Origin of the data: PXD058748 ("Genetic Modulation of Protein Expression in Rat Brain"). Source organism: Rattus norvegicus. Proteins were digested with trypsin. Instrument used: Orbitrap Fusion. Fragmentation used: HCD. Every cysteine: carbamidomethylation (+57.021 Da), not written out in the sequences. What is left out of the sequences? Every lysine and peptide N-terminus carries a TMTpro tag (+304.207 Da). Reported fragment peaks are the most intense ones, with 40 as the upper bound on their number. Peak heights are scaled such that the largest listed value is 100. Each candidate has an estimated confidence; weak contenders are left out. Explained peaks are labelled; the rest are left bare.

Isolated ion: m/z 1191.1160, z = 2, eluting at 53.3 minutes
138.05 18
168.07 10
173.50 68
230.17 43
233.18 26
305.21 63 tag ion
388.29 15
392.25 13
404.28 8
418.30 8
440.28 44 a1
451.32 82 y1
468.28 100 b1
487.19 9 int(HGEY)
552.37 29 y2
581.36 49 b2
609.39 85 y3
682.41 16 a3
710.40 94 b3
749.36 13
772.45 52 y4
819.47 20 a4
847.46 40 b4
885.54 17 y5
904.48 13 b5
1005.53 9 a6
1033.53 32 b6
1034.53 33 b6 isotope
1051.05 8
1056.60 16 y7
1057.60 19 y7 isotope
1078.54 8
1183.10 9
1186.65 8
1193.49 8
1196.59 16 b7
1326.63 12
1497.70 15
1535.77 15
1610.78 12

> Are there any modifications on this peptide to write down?
No modification to report.

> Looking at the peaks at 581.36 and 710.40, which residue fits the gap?
A gap of 129.04 fits glutamate (E), residue mass 129.04.

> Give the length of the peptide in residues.
15 residues long.

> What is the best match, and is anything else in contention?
{"YLEHGEYEGNLYGTK": "99%"}

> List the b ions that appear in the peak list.
b1, b2, b3, b4, b5, b6 and b7.

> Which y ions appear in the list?
y1, y2, y3, y4, y5 and y7.

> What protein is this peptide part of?
Protein associated with LIN7 2, MAGUK p55 family member (Pals2, B5DFE0), residues 430 to 444.